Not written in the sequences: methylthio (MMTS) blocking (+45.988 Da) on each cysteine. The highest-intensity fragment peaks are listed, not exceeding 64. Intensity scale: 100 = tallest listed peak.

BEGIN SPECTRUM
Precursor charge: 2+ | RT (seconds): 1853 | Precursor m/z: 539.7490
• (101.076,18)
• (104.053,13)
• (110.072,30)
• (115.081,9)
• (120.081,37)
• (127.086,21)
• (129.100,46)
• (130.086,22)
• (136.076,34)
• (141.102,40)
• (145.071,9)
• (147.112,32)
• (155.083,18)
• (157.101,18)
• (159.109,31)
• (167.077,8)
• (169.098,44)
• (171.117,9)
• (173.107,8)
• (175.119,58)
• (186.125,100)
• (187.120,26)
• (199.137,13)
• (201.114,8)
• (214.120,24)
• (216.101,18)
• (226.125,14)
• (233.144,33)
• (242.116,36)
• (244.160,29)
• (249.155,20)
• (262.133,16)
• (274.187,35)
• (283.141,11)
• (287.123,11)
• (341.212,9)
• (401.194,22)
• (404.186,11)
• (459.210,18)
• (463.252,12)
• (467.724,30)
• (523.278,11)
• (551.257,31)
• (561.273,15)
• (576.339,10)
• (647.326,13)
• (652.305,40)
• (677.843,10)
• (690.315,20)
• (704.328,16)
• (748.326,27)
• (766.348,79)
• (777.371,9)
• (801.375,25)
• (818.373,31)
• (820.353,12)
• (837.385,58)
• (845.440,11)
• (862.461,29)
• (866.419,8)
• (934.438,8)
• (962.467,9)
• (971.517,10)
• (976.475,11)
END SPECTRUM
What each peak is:
ion	m/z
y1	175.119
y3	404.186
y4	551.257
y5	652.305
y6	766.348
y7	837.385
y8	934.438
y8(2+)	467.724
b3	242.116
y7-NH3	820.353
y8-NH3(2+)	459.210
a3	214.120
internal PAN	283.141
immonium F	120.081
Top hit: SGPANTFNDR
Assignment confidence: very strong
Competing matches: none found
Monoisotopic mass: 1077.4839 Da; Bond coverage: 7 of 9; From protein: Leucine--tRNA ligase, cytoplasmic (LARS, A0A8V0Z3U7); Species: Gallus gallus

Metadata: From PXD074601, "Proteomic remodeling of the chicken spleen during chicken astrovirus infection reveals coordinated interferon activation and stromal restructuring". The sample was obtained from Gallus gallus. Sample conditions: strain: specific-pathogen-free White Leghorn; material: spleen; time: 4 days post-infection. The digestion used trypsin. The measurements were made on Q Exactive.